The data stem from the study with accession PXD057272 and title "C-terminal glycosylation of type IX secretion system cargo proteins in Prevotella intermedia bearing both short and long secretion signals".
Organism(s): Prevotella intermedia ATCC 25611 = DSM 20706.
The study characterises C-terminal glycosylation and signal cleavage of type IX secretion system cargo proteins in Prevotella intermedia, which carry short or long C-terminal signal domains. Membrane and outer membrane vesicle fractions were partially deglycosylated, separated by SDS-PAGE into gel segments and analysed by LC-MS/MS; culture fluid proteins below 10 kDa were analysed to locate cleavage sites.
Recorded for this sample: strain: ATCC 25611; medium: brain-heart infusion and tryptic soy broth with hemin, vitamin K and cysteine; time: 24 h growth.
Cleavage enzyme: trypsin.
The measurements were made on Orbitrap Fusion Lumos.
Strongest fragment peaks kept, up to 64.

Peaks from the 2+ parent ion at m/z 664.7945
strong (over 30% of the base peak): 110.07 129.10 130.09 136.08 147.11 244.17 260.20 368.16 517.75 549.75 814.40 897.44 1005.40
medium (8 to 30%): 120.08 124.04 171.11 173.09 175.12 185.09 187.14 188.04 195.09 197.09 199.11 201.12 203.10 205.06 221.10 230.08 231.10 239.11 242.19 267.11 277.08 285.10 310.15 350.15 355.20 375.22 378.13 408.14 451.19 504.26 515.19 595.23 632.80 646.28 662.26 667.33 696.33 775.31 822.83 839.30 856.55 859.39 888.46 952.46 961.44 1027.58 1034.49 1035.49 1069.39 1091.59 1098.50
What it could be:
#1 TEHM[Dioxidation]FFEDLK (prob. 85%)
Molecular formula: C59H85N13O20S | Mass error: -0.8 ppm | Backbone bonds with an ion: 6 of 9 | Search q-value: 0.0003 | Observed mass: 1327.574 Da | Residues whose order the peaks leave open: T1-E2, M4-F6
Annotated peaks:
- 110.07: immonium H
- 120.08: immonium F
- 129.10: y1-H2O+
- 130.09: y1-NH3+
- 147.11: y1+
- 203.10: a2+
- 231.10: b2+
- 242.19: y2-H2O+
- 260.20: y2+
- 350.15: b3-H2O+
- 368.16: b3+
- 375.22: y3+
- 504.26: y4+
- 549.75: y8++
- 595.23: internal HM[Dioxidation]FF
- 961.44: y7+
- 1069.39: b8+
- 1098.50: y8+